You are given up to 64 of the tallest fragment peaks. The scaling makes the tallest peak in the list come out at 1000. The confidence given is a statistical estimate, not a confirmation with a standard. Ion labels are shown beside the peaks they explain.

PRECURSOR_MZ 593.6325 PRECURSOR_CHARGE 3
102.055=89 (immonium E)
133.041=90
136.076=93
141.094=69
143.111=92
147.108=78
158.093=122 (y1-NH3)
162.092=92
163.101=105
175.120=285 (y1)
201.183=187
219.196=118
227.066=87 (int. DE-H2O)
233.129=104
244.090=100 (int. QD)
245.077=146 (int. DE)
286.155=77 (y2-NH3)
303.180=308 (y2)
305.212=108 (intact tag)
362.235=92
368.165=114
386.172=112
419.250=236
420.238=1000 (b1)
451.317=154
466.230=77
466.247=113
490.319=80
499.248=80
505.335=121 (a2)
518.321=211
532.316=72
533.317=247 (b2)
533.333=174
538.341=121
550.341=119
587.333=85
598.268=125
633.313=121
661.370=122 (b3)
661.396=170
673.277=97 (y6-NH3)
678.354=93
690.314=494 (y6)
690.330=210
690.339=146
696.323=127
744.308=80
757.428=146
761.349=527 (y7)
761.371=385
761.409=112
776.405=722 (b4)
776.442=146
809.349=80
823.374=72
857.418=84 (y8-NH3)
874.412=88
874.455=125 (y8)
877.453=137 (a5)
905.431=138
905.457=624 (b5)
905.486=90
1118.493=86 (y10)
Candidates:
1. (itraq8)-DLQDELAGNSEQR - confident
PTMs: an iTRAQ 8-plex tag on the N-terminus; Chemical formula: C65[13C]7H119N22[15N]O29; Monoisotopic mass: 1777.8749 Da; Mass error: +0.4 ppm; Intensity explained: 52%; Source protein: Structural maintenance of chromosomes protein (SMC3, A0ABI7W0R9); Position in protein: 311-323; Taxon: Felis catus; Residues whose order the peaks leave open: G8-E11

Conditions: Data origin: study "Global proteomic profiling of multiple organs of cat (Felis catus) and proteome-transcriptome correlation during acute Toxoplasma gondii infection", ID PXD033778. Sampled organism(s): Felis catus. Experimental condition: time: 7 days post-infection. The proteins had been digested by trypsin. The mass spectrometer used for acquisition was TripleTOF 5600.